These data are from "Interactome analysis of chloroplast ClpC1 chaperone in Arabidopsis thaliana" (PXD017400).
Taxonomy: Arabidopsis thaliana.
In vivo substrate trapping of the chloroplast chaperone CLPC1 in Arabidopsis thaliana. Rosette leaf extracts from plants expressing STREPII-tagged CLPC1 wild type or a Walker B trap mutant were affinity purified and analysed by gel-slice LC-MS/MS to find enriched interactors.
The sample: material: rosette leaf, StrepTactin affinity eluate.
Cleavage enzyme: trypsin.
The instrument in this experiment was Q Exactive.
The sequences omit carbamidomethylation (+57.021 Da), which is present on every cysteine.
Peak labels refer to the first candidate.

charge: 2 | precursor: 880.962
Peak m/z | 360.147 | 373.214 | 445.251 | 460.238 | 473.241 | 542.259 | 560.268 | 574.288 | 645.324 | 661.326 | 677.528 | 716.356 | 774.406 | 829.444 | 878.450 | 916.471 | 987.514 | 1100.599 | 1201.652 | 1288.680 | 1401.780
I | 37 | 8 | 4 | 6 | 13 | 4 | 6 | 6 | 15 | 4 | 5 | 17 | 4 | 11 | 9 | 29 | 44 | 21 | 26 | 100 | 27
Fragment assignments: [(373.214, "y3"), (460.238, "y4"), (473.241, "b4"), (542.259, "b5-H2O"), (560.268, "b5"), (574.288, "y5"), (645.324, "y6"), (661.326, "b6"), (716.356, "y7"), (774.406, "b7"), (829.444, "y8"), (916.471, "y9"), (987.514, "y10"), (1100.599, "y11"), (1201.652, "y12"), (1288.680, "y13"), (1401.780, "y14")]
Call: DPFLSTLASIAANSPEK, probability 0.99
Modified residues: none; Bond coverage: 12 of 16; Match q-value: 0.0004; Precursor neutral mass: 1759.909 Da